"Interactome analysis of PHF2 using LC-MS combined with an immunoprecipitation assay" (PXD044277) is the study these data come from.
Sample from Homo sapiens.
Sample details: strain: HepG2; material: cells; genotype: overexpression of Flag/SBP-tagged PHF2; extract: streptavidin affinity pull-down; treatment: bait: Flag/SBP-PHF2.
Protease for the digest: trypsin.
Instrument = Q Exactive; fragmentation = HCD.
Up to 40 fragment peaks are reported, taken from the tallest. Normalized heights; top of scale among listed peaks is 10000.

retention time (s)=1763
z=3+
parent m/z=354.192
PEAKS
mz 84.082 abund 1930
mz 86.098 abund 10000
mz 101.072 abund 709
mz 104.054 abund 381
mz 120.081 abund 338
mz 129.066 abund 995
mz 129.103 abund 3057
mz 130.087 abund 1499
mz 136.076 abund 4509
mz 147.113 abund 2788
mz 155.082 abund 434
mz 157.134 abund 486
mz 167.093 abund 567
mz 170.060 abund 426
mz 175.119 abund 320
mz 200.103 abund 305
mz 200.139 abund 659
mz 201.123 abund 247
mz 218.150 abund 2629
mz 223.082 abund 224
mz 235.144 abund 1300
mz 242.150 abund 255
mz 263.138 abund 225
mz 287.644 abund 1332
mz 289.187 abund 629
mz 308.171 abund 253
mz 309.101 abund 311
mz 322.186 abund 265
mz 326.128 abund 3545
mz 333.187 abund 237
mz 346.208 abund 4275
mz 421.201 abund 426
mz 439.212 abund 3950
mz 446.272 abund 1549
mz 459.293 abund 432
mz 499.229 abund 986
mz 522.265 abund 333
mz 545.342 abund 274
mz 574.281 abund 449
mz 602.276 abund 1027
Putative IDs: {"MH(+57.02)LYLGAAK": "less likely", "(+57.02)-MHLYLGAAK": "less likely"}
Assignments, taking the likeliest candidate: 84.082 (K-NH3 immonium), 86.098 (L/I immonium), 101.072 (internal GA-CO), 104.054 (M immonium), 129.066 (internal GA), 129.103 (y1-H2O), 130.087 (y1-NH3), 136.076 (Y immonium), 147.113 (y1), 200.103 (internal GAA), 200.139 (y2-H2O), 201.123 (y2-NH3), 218.150 (y2), 242.150 (internal LGA), 289.187 (y3), 308.171 (internal H(+57.02)L), 326.128 (b2), 346.208 (y4), 421.201 (b3-H2O), 439.212 (b3), 459.293 (y5), 574.281 (a4), 602.276 (b4)